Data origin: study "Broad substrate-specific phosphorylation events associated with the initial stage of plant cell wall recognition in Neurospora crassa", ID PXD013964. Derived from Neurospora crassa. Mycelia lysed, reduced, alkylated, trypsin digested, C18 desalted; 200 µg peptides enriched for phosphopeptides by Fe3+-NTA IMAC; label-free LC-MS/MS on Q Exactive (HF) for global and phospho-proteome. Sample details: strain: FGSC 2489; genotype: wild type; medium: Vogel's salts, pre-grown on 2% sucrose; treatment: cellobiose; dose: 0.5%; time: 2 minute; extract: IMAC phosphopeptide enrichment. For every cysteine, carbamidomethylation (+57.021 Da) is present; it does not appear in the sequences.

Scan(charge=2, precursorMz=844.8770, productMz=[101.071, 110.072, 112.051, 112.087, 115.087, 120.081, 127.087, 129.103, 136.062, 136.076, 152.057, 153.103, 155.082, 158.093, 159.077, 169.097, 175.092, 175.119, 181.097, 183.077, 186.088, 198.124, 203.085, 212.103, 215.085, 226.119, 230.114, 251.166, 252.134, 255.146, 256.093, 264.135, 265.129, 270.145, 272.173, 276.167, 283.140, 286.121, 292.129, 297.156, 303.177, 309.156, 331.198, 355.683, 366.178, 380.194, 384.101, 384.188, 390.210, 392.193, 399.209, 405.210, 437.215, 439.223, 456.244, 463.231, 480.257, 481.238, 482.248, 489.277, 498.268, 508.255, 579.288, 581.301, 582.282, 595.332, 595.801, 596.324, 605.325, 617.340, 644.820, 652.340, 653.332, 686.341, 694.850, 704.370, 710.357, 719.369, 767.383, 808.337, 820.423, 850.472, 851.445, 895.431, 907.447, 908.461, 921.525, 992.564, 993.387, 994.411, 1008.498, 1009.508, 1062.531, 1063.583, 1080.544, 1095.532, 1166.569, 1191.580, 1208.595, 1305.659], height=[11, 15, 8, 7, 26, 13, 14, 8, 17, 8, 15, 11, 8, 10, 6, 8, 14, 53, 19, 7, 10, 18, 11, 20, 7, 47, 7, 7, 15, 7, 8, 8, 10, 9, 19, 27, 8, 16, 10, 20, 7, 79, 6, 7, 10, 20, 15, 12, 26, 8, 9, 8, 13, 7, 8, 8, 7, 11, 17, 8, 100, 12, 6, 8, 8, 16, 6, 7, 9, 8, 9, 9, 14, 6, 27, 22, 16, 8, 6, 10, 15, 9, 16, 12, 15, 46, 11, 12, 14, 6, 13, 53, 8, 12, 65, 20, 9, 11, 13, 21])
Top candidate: AMT(+79.97)PQATGFSQVSQR (firm)
Monoisotopic mass: 1687.7389 Da; Precursor mass error: +0.3 ppm; Matched intensity: 37%; Cleavages seen: 13 of 14; Order not fixed by the main ion series: A1-M2
Peak identities: 101.071 = Q immonium; 112.087 = R-NH3 immonium; 120.081 = F immonium; 158.093 = y1-NH3; 175.092 = a2; 175.119 = y1; 203.085 = b2; 212.103 = int ATG-H2O; 230.114 = int ATG; 286.121 = b3-H3PO4; 292.129 = int GFS; 297.156 = int PQA; 303.177 = y2; 384.101 = b3; 390.210 = y3; 489.277 = y4; 595.801 = y11-H2O²⁺; 617.340 = y5; 644.820 = y12-NH3²⁺; 653.332 = y12²⁺; 694.850 = y13-H3PO4²⁺; 704.370 = y6; 851.445 = y7; 908.461 = y8; 1009.508 = y9; 1062.531 = y10-H2O; 1080.544 = y10; 1191.580 = y11-NH3; 1208.595 = y11; 1305.659 = y12